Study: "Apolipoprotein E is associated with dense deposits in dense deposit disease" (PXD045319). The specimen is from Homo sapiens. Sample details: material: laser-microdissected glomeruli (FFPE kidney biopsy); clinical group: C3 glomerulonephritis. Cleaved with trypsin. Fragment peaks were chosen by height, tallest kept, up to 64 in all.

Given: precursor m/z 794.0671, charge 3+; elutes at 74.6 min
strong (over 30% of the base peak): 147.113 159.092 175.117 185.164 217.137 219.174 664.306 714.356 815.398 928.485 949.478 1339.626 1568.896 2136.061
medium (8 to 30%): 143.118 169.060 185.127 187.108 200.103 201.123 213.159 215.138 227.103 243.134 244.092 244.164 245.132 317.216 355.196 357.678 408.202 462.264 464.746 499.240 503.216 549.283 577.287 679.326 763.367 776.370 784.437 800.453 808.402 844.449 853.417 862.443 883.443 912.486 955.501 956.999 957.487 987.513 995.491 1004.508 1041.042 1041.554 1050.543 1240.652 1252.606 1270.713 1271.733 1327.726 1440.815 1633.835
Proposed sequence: MLEEIMK(me)YEASILTHDSSIR (70%); else MLEEIMKYE(me)ASILTHDSSIR (10%)
Observed mass: 2379.179 Da
Explained peaks for the first candidate: y7 at 815.40 | y18 at 2136.06 | a2 at 217.14 | y8 at 928.49 | y6 at 714.36 | b11 at 1339.63 | y1 at 175.12 | y4 at 462.26 | y5 at 577.29 | y7^2+ at 408.20 | y14 at 1633.84 | y6^2+ at 357.68 | int. LT at 215.14 | b2 at 245.13 | y9 at 1041.55 | int. SI at 201.12 | int. LE at 243.13 | y8^2+ at 464.75 | b4 at 503.22 | y17-NH3^2+ at 995.49 | b10 at 1252.61